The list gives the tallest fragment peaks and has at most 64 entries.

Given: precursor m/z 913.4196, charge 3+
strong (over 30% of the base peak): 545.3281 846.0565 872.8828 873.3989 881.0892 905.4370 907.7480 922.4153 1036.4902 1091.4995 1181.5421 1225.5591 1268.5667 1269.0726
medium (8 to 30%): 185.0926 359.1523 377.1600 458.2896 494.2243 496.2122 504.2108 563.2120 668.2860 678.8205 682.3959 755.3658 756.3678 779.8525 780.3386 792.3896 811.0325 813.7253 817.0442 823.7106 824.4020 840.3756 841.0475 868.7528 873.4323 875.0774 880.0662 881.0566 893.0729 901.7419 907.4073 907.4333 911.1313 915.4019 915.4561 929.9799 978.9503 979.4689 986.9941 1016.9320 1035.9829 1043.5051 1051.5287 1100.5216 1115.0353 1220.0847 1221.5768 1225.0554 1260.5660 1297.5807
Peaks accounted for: y4 at 458.2896, y5 at 545.3281, y6 at 682.3959, y11++ at 678.8205, y13++ at 779.8525, y14++ at 872.8828, y15++ at 922.4153, y16++ at 978.9503, y17++ at 1035.9829, y19++ at 1181.5421, y20++ at 1225.0554, y20+++ at 817.0442, y21++ at 1268.5667, y21+++ at 846.0565, b4 at 377.1600, b6 at 668.2860, y15-H3PO4++ at 873.4323, y16-H3PO4++ at 929.9799, y17-H3PO4++ at 986.9941, y18-NH3++ at 1091.4995, b2-H2O at 185.0926, b4-H2O at 359.1523, parent-H2O+++ at 907.4073, parent-NH3+++ at 907.7480, y17++ M+1 at 1036.4902, y20++ M+1 at 1225.5591, y21++ M+1 at 1269.0726
Leading candidate: TTSSYQNLVWSDHS[+79.9663]QELHSPTLK (prob. 0.80); else TTSSYQNLVWS[+79.9663]DHSQELHSPTLK (prob. 0.15)
The fragments leave the site open.
Protein: Protein POF1B (POF1B, Q8WVV4); Neutral mass: 2737.237 Da

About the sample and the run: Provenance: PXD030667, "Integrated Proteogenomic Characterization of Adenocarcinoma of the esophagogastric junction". Sample origin: Homo sapiens. Enzyme: trypsin. Mass spectrometer: autoflex.